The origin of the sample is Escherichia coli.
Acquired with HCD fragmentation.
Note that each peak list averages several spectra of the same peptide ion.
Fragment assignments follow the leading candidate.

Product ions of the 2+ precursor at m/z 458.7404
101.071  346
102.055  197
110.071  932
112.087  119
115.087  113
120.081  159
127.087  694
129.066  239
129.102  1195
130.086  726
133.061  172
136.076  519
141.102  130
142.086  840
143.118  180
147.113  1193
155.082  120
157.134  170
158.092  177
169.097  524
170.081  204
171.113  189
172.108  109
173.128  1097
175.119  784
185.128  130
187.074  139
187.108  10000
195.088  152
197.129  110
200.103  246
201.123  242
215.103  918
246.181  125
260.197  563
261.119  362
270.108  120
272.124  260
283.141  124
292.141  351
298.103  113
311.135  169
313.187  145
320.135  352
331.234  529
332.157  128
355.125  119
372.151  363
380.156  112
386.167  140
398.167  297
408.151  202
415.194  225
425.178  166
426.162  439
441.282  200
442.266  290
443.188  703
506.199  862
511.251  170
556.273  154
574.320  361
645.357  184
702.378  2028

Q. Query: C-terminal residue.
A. The residue is lysine (K).

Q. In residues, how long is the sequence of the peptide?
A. The peptide is 9 residues long.

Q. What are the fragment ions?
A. 147.11 = y1, 260.20 = y2, 331.23 = y3, 574.32 = y5, 645.36 = y6, 702.38 = y7, 215.10 = b2, 272.12 = b3, 129.10 = y1-H2O, 130.09 = y1-NH3, 441.28 = y4-H2O, 442.27 = y4-NH3, 187.11 = a2, 129.07 = internal GA, 157.13 = internal AL-CO, 172.11 = internal QA-CO, 185.13 = internal AL, 187.07 = internal AD, 200.10 = internal QA, 313.19 = internal QAL, 372.15 = internal GADQ, 386.17 = internal ADQA, 101.07 = Imm-Q

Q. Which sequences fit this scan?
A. DVGADQALK
Estimated probability: 99%